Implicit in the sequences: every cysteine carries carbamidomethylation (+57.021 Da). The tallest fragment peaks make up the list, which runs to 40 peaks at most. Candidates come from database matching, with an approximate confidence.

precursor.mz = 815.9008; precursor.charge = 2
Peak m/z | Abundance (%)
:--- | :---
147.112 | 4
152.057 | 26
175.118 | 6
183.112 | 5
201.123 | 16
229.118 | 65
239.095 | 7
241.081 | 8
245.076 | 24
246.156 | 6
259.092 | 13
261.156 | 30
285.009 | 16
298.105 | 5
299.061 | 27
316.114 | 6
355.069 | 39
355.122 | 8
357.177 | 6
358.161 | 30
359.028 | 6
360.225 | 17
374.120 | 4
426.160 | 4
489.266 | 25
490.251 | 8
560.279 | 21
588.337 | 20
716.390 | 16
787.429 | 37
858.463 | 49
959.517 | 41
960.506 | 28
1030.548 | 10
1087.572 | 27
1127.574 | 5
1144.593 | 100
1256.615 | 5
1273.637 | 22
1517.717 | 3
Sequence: LDEQ(+0.98)GGATAAQVEVNK
Confidence in the match: firm, 99%
Also possible: none found
Mods: deamidation on Q4 | Theoretical neutral mass: 1629.7846 Da | Precursor mass error: +1.5 ppm | Cleavages seen: 15 of 15 | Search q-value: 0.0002 | Organism: Caenorhabditis elegans
Fragment assignments:
147.112,y1 +K
261.156,y2 +N
360.225,y3 +V
489.266,y4 +E
588.337,y5 +V
716.390,y6 +Q
787.429,y7 +A
858.463,y8 +A
959.517,y9 +T
1030.548,y10 +A
1087.572,y11 +G
1144.593,y12 +G
1273.637,y13 +Q(+0.98)
1517.717,y15 +DE
229.118,b2 +LD
358.161,b3 +E
1127.574,y12-NH3
1256.615,y13-NH3
201.123,a2
241.081,internal-EQ(+0.98)-H2O
245.076,internal-DE
259.092,internal-EQ(+0.98)
298.105,internal-EQ(+0.98)G-H2O
316.114,internal-EQ(+0.98)G
357.177,internal-QVE
374.120,internal-DEQ(+0.98)

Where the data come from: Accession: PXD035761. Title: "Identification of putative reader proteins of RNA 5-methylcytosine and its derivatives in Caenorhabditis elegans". The material is from Caenorhabditis elegans. Recorded for this sample: material: whole worm lysate, RNA bait pulldown; time: gravid adult; medium: NGM plates with E. coli HB101. Protease: trypsin. Spectrometer: Q Exactive. Multiply charged fragments may be listed at their singly charged m/z, since the data were charge-deconvoluted.